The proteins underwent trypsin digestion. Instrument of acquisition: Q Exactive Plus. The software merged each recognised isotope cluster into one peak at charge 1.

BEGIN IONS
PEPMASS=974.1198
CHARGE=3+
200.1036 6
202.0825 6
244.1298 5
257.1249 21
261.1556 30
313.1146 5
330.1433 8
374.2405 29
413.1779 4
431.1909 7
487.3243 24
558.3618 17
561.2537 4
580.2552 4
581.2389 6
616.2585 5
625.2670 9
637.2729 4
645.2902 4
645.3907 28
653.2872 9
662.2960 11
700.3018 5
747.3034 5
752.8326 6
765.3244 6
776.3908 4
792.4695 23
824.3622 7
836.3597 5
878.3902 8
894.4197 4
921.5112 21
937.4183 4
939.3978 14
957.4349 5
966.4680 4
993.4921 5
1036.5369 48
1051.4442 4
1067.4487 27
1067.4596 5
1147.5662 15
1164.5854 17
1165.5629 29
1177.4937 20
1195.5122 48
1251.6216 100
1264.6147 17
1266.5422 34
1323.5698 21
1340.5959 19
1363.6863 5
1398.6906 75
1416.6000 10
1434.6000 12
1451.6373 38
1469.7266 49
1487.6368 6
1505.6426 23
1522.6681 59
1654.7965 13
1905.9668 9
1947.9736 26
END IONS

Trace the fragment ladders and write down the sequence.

The precursor at m/z 974.1198, charge 3+, has a neutral mass of 2919.338 Da.

y fragments, read from the C-terminus, starting with one water and one proton (19.018):
y2 261.1556: +242.1378 = maybe E + L/I, or K + N; order not shown
y3 374.2405: +113.0849 = L/I
y4 487.3243: +113.0838 = L/I
y5 558.3618: +71.0375 = A
y6 645.3907: +87.0289 = S
y7 792.4695: +147.0788 = F
y8 921.5112: +129.0417 = E
y9 1036.5369: +115.0257 = D
y10 1164.5854: +128.0485 = Q
y11 1251.6216: +87.0362 = S
y12 1398.6906: +147.0690 = F
y13 1469.7266: +71.0360 = A
y15 1654.7965: +185.0699 = maybe A + N, or G + Q; order not shown
The last y ion falls 1265.55 short of MH+, which corresponds to unidentified residues

The b ladder begins at 1.007 (a proton) and is read from the N-terminus:
b2 202.0825: +201.0752 = maybe N + S; order not shown
b3 330.1433: +128.0608 = Q
b4 431.1909: +101.0476 = T
b ion 824.3622: +393.1713 = unidentified residues
b ion 939.3978: +115.0356 = D
b ion 1067.4487: +128.0509 = Q
b ion 1195.5122: +128.0635 = Q
b ion 1266.5422: +71.0300 = A
b ion 1323.5698: +57.0276 = G
b ion 1451.6373: +128.0675 = Q
b ion 1522.6681: +71.0308 = A

These singly charged ions give only part of the sequence: (201.0752 Da)QT(393.1713 Da)DQQAGQAFSQDEFSALL(242.1378 Da). Leu and Ile weigh the same, so both are written L.

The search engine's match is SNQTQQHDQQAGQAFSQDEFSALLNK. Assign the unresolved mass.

201.0752 Da is SN, whose residues add up to 201.075.
393.1713 Da is QQH, whose residues add up to 393.176.
242.1378 Da is NK, whose residues add up to 242.138.
Calculated mass 2919.338 Da; observed 2919.338 Da.

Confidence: 0.99
Peak assignments: y2 = 261.1556, y3 = 374.2405, y4 = 487.3243, y5 = 558.3618, y6 = 645.3907, y7 = 792.4695, y8 = 921.5112, y9 = 1036.5369, y10 = 1164.5854, y11 = 1251.6216, y12 = 1398.6906, y13 = 1469.7266, y15 = 1654.7965, b2 = 202.0825, b3 = 330.1433, b4 = 431.1909, b7 = 824.3622, b8 = 939.3978, b9 = 1067.4487, b10 = 1195.5122, b11 = 1266.5422, b12 = 1323.5698, b12^2+ = 662.2960, b13 = 1451.6373, b14 = 1522.6681, y2-17 = 244.1298, y10-17 = 1147.5662, b3-17 = 313.1146, b4-18 = 413.1779, b10-18 = 1177.4937, b11-17^2+ = 625.2670, b12-18^2+ = 653.2872, b13-17 = 1434.6000, b14-17 = 1505.6426, b14-18^2+ = 752.8326, internal-QA = 200.1036, internal-QQ = 257.1249